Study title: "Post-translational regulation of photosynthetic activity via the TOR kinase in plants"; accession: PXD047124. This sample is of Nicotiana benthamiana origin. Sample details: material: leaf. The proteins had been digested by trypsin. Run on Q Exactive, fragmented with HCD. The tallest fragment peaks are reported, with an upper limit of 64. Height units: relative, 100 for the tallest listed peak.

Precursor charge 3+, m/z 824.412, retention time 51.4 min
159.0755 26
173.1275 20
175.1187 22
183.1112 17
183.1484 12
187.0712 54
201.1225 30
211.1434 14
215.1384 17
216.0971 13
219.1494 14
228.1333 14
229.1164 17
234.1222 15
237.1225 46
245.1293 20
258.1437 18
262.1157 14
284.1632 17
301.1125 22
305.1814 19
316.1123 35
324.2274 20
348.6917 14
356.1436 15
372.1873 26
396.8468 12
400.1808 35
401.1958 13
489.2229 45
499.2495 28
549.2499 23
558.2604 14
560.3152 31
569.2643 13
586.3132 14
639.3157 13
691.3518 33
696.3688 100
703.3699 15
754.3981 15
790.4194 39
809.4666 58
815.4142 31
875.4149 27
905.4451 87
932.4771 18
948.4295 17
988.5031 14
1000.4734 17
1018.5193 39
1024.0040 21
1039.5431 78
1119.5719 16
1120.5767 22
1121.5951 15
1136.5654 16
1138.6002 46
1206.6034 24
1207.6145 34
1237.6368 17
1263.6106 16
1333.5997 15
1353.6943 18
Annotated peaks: y3 (305.1814), y6 (696.3688), y6^2+ (348.6917), y7 (809.4666), y9 (1039.5431), y10 (1138.6002), y12 (1353.6943), y23^2+ (1207.6145), b4 (301.1125), b5 (400.1808), b6 (499.2495), b10 (948.4295), b14 (1333.5997), y10-NH3 (1121.5951), a3 (216.0971), a5 (372.1873), internal AGV (228.1333), internal VAS (258.1437)
Peptide call: GDAGVVAC[Carbamidomethyl]AFVASQVTELPFFASK
Match probability: 90%
Other candidates: none
Mods: carbamidomethylation on C8; Intensity explained: 35%; Bond coverage: 11 of 23; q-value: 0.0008